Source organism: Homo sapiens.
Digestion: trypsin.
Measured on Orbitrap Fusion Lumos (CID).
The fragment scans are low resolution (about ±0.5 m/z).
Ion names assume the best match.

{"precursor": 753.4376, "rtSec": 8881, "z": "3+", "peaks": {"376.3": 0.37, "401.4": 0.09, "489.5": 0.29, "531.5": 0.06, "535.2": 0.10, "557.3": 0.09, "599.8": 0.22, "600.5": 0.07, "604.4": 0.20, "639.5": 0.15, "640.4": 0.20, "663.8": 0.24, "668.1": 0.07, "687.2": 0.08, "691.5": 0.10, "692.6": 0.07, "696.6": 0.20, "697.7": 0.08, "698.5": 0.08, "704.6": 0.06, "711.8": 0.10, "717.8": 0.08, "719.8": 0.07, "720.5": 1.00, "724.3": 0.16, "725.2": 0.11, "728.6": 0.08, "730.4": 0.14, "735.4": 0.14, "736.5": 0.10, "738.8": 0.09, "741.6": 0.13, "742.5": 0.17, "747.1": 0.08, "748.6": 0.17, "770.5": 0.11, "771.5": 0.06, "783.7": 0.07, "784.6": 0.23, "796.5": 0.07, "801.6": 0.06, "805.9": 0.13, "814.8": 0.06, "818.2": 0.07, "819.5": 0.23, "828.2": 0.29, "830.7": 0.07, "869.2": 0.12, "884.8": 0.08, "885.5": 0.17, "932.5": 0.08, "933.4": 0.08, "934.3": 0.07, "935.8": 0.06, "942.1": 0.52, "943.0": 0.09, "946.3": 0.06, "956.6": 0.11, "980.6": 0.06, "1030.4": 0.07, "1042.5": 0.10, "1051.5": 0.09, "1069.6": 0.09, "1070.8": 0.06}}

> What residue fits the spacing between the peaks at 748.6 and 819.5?
Measured gap 70.9 versus residue mass 71.0: a match to alanine (A).

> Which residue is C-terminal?
That is lysine (K).

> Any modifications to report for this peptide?
Yes. To report: a TMT 6/10/11-plex tag on the N-terminus and a TMT 6/10/11-plex tag on K17.

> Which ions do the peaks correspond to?
376.3 (y1), 489.5 (y2), 604.4 (y3), 640.4 (b4-NH3), 691.5 (y4), 720.5 (b11 2+), 742.5 (a5), 748.6 (y5), 770.5 (b5), 771.5 (b5 13C), 784.6 (b13 2+), 819.5 (y6), 828.2 (b14 2+), 885.5 (b15 2+), 932.5 (y7), 942.1 (b16 2+), 956.6 (b7), 1069.6 (b8), 1070.8 (b8 13C)

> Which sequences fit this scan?
[TMT6plex]-VNLTLADLEQLAGSDLK[TMT6plex] (very strong, 99%)

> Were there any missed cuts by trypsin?
No.

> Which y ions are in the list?
y1, y2, y3, y4, y5, y6 and y7.